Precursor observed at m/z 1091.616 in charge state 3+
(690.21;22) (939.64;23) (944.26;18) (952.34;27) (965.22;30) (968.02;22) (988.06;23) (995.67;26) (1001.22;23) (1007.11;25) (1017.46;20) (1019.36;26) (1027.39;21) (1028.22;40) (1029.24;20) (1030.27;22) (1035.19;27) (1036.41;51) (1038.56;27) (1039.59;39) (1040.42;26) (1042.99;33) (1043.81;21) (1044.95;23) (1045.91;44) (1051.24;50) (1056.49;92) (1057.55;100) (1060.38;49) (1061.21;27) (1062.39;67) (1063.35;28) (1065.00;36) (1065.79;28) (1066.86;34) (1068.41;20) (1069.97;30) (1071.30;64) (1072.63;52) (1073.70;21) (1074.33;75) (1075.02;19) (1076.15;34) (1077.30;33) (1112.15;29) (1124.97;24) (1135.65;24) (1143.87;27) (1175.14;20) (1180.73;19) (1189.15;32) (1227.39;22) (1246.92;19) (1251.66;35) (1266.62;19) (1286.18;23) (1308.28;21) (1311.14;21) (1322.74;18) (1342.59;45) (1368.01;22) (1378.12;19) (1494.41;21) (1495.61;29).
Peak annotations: y23²⁺ (1124.97), y24²⁺ +E (1189.15), y25²⁺ +D (1246.92), y26²⁺ +E (1311.14), y27²⁺ +L (1368.01), y30²⁺ +AAL (1495.61), y31³⁺ +L (1035.19)
Candidate: [Carbamidomethyl]-LLAALLEDEGGNGRPLLQAAKGLAGAVSELLR - outside chance
Observed mass: 3271.826 Da

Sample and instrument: Digested with trypsin. The technique used to fragment the peptides was CID. Fragment tolerance: 0.5 m/z.